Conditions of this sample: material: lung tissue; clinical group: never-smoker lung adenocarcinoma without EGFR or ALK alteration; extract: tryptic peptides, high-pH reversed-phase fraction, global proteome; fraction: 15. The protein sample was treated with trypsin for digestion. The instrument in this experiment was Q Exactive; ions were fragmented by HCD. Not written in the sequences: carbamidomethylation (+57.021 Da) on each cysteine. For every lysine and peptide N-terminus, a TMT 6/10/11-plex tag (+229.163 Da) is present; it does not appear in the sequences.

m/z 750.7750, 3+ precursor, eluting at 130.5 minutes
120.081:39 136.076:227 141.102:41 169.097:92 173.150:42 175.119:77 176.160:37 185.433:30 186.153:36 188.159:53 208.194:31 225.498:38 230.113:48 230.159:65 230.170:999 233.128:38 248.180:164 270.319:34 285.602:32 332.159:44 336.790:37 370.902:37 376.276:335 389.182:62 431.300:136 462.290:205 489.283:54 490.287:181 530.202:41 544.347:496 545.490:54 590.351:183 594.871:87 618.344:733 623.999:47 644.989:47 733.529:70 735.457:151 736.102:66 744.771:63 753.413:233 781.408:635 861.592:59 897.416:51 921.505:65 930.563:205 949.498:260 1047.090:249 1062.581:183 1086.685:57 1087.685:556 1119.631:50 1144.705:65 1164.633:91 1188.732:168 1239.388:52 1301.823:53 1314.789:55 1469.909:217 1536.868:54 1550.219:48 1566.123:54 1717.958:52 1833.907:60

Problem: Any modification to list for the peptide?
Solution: Modifications to report: none.

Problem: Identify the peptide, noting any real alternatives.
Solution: PYQYPALTPEQKK 0.99

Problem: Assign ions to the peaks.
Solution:
230.170,tag ion
618.344,b(3)
781.408,b(4)
1087.685,y(5)
544.347,y(5)++
376.276,y(1)
949.498,b(6)
753.413,a(4)
136.076,Y immonium
1469.909,y(9)
462.290,a(2)
1062.581,b(7)
590.351,a(3)
490.287,b(2)
1188.732,y(6)
735.457,y(9)++
431.300,y(3)++
169.097,int PA
594.871,y(6)++
733.529,y(2)
921.505,a(6)
744.771,precursor-H2O+++
389.182,int QYP
861.592,y(3)
1301.823,y(7)
332.159,int YPA
141.102,int PA-CO

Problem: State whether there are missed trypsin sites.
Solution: 1 found, after K12.

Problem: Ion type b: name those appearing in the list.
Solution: b2, b3, b4, b6 and b7.